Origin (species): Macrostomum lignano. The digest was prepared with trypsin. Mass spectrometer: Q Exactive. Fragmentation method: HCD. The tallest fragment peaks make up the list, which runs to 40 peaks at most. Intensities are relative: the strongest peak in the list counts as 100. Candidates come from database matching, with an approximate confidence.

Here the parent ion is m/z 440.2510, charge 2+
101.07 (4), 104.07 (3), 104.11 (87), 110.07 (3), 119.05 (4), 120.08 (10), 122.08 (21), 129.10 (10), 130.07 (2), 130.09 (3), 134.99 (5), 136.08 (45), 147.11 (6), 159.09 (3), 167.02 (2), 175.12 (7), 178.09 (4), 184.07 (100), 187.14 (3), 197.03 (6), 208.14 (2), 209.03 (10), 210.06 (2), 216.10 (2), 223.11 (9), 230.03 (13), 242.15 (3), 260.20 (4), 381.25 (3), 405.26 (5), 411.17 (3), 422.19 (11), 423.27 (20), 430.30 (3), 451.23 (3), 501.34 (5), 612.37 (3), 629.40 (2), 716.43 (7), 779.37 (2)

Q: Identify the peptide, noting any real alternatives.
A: YSQAGLLK
Est. probability: 99%
Close rivals: none close

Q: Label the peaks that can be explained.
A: 101.07 -> imm Q, 129.10 -> y1-H2O, 130.09 -> y1-NH3, 136.08 -> imm Y, 147.11 -> y1, 223.11 -> a2, 260.20 -> y2, 430.30 -> y4, 501.34 -> y5, 612.37 -> y6-NH3, 629.40 -> y6, 716.43 -> y7

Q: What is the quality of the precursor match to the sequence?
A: Referenced to the computed m/z of 440.2504, the error is +1.5 ppm.

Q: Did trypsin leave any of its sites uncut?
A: The peptide contains none.

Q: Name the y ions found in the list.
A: y1, y2, y4, y5, y6 and y7.

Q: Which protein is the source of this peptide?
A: ADK_lid domain-containing protein (A0A1I8J1K1), residues 204 to 211; the same sequence is also encoded elsewhere (other genes: 4).